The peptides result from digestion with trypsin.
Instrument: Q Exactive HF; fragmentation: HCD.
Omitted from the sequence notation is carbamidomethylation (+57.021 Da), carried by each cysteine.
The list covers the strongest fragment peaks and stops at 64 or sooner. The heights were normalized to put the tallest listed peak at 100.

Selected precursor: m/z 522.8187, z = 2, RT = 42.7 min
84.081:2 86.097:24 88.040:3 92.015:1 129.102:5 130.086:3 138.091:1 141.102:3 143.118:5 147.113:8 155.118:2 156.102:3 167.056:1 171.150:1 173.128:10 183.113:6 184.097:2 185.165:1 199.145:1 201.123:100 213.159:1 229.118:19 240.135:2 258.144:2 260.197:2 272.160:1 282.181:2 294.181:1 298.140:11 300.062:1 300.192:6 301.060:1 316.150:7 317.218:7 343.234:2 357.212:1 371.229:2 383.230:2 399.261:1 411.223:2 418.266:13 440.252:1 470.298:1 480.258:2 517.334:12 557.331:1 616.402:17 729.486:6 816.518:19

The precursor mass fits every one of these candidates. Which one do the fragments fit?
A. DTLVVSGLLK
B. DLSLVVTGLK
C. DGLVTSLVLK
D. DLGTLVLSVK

The peptide is DLSLVVTGLK (B). Matches (b and y ions) = 4 for A, 10 for B, 2 for C and 3 for D.

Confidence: 99%
Ions assigned: 201.123 = a_2; 86.097 = imm. L/I; 816.518 = y_8; 229.118 = b_2; 616.402 = y_6; 418.266 = y_4; 517.334 = y_5; 298.140 = b_3-H2O; 147.113 = y_1; 317.218 = y_3; 316.150 = b_3; 729.486 = y_7; 300.192 = y_3-NH3; 129.102 = y_1-H2O; 130.086 = y_1-NH3; 88.040 = a_1; 411.223 = b_4-H2O; 84.081 = imm. K-NH3; 258.144 = int(VTG); 260.197 = y_2; 371.229 = int(VTGL); 240.135 = int(VTG-H2O); 171.150 = int(VV-CO); 185.165 = int(LV-CO); 399.261 = int(SLVV); 357.212 = int(VVTG); 199.145 = int(VV); 272.160 = int(TGL); 213.159 = int(LV)